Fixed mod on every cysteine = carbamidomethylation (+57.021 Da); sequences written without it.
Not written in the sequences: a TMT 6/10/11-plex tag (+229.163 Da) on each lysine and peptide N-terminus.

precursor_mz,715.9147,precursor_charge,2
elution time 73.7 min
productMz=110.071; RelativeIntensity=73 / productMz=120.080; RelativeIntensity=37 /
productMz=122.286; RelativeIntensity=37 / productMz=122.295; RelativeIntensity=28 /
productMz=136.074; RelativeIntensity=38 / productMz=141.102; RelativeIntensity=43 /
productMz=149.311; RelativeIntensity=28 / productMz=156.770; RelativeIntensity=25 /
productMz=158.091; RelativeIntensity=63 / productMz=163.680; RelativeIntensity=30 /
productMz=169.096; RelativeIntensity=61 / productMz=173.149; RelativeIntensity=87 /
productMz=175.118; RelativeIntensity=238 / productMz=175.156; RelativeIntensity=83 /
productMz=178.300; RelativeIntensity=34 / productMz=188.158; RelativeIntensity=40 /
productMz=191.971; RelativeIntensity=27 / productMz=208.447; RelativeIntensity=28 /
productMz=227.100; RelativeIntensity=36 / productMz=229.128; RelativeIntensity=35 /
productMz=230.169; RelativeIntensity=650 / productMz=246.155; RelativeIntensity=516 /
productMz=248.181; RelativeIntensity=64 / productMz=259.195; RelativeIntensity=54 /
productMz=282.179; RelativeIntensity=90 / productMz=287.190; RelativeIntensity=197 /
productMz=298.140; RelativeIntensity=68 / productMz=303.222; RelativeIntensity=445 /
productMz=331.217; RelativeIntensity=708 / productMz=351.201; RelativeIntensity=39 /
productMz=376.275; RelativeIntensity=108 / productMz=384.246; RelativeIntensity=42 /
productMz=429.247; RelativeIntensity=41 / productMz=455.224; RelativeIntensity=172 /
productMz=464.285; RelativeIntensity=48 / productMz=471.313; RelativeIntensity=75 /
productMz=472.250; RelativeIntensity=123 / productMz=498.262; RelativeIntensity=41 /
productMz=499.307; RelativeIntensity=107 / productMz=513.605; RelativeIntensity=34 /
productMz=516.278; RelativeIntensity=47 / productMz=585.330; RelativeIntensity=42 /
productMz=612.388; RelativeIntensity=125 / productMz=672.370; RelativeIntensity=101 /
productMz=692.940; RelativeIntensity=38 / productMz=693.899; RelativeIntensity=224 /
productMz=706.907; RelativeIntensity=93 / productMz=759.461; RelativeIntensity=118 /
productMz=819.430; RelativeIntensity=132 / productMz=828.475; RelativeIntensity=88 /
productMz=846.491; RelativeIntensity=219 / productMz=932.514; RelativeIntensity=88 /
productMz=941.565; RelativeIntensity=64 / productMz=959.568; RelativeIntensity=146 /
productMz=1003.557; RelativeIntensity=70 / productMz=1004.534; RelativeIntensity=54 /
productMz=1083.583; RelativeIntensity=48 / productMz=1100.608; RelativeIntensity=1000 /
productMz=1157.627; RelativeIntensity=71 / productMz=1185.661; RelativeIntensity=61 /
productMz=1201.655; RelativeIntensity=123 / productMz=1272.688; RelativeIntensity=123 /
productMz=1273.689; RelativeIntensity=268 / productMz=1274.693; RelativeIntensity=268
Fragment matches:
imm. F 120.080
int(PA-CO) 141.102
y1-NH3 158.091
int(PA) 169.096
y1 175.118
int(PE) 227.100
y2-NH3 229.128
cleaved tag 230.169
y2 246.155
int(PAL) 282.179
int(PEA) 298.140
a1 303.222
b1 331.217
int(PALF) 429.247
y4-NH3 455.224
a3 471.313
y4 472.250
b3 499.307
int(PALFS) 516.278
y5 585.330
b4 612.388
y6 672.370
precursor-H2O++ 706.907
b5 759.461
y7 819.430
b6-H2O 828.475
b6 846.491
y8 932.514
b7-H2O 941.565
b7 959.568
y9 1003.557
y10-NH3 1083.583
y10 1100.608
b9 1185.661
ID: TPALFSLPEAR [99%]
Theoretical neutral mass: 1429.8132 Da
Precursor error: +1.1 ppm
Intensity explained: 72%
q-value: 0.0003
From protein: THO complex subunit 1 (Thoc1, Q8R3N6)
Protein positions: 4-14
Order not shown by the fragments: P8-E9

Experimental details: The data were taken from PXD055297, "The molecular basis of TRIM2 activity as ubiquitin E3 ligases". The study's record names Homo sapiens and Mus musculus. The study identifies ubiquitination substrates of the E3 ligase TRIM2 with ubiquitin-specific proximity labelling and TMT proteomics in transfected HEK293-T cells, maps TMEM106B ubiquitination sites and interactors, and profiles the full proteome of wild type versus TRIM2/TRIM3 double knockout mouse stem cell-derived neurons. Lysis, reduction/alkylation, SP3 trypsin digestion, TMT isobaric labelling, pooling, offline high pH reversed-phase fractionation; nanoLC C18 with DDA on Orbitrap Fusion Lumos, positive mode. Recorded for this sample: method: TMT isobaric labelling, high pH reversed-phase fractionation, nanoLC-MS/MS DDA; fraction: fraction 3. Protein digestion was performed with trypsin. Fragmentation mode: HCD.